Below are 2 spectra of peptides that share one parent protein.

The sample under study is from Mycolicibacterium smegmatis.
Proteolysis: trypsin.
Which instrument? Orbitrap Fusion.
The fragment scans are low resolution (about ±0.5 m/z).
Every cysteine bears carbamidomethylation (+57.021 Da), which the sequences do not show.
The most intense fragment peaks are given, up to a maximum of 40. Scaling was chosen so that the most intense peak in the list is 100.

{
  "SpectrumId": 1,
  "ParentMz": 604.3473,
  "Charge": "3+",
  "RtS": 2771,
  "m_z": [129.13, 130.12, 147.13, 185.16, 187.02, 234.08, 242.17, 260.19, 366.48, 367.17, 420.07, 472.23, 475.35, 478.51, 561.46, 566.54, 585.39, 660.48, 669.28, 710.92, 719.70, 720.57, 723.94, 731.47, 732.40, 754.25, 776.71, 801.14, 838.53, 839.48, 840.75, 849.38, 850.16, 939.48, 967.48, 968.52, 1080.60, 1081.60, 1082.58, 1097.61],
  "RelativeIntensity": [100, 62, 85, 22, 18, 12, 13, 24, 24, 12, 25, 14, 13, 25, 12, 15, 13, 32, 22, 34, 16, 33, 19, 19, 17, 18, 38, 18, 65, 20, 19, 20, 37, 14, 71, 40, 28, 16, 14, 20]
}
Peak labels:
m/z 129.13: y1-H2O
m/z 147.13: y1
m/z 967.48: b9
m/z 838.53: b8
m/z 968.52: b9 13C
m/z 776.71: b14²⁺
m/z 710.92: b13-H2O²⁺
m/z 660.48: b12-H2O²⁺
m/z 1080.60: b10
m/z 420.07: b8²⁺
m/z 478.51: y8-H2O²⁺
m/z 366.48: y6²⁺
m/z 260.19: y2
m/z 669.28: b12²⁺
m/z 849.38: y15²⁺
m/z 839.48: b8 13C
m/z 731.47: y6
m/z 801.14: y14²⁺
m/z 1081.60: b10 13C
m/z 719.70: b13²⁺
m/z 475.35: b9-H2O²⁺
m/z 585.39: y5-H2O
m/z 242.17: y2-H2O
m/z 367.17: b3
Suggested sequence: LPRPTTGDELKETLLK - almost certain, 99%

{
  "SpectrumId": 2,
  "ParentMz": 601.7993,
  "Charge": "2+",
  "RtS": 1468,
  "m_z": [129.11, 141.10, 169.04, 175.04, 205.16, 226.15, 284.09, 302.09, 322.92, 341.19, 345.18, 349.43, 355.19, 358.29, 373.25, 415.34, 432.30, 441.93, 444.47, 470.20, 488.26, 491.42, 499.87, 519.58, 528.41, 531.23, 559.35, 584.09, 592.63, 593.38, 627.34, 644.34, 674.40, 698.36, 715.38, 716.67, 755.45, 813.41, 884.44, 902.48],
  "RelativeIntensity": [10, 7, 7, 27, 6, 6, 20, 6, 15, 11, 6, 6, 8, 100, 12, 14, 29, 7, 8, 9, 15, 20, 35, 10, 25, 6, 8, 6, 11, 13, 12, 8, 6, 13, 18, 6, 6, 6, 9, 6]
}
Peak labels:
m/z 358.29: y6²⁺
m/z 499.87: y9²⁺
m/z 432.30: y3
m/z 175.04: y1
m/z 528.41: y10²⁺
m/z 284.09: b3-H2O
m/z 715.38: y6
m/z 322.92: y5²⁺
m/z 488.26: b5
m/z 415.34: y3-NH3
m/z 698.36: y6-NH3
m/z 373.25: b4
m/z 627.34: y5-NH3
m/z 592.63: prec-H2O²⁺
m/z 470.20: b5-H2O
m/z 884.44: y8-NH3
m/z 644.34: y5
m/z 355.19: b4-H2O
m/z 559.35: b6
m/z 205.16: b2
m/z 345.18: a4
m/z 813.41: y7-NH3
m/z 531.23: a6
m/z 302.09: b3
Suggested sequence: FGPADAPDTRR - almost certain, 99%

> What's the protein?
Phosphoribosylformylglycinamidine synthase subunit PurL (purL, I7GEW9).

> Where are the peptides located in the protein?
FGPADAPDTRR (151-161), LPRPTTGDELKETLLK (420-435).

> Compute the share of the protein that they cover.
4% (27 of 765 residues).